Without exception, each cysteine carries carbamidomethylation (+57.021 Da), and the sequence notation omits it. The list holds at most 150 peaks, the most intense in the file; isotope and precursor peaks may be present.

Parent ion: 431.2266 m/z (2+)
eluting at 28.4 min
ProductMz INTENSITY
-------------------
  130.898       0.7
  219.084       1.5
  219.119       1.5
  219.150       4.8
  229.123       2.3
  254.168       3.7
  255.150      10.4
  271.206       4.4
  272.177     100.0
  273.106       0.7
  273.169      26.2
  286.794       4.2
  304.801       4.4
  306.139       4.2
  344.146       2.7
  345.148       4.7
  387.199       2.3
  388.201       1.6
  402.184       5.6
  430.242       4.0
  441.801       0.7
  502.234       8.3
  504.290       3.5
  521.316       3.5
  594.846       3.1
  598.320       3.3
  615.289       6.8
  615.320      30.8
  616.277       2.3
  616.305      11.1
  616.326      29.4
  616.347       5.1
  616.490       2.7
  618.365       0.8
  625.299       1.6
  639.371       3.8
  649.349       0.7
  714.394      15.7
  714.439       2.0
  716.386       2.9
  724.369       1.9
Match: FVLDDPR
Estimated confidence: 95%
Modified residues: none | Calculated mass: 860.4392 Da | Precursor error: -0.7 ppm | Intensity explained: 48% | Bond coverage: 4 of 6 | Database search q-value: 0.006 | Observed mass: 860.439 Da
Annotation: a2 at 219.150, y2-NH3 at 255.150, y2 at 272.177, internal LDD at 344.146, y3 at 387.199, y4 at 502.234, y5 at 615.320

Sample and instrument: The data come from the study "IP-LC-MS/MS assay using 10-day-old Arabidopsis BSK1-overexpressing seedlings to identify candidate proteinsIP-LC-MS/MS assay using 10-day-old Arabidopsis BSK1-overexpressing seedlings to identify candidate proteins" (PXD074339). Organism of origin: Arabidopsis thaliana. Sample details: material: seedlings; time: 10 days; extract: anti-GFP immunoprecipitation. The digesting enzyme was trypsin. Setup: timsTOF Pro, CID.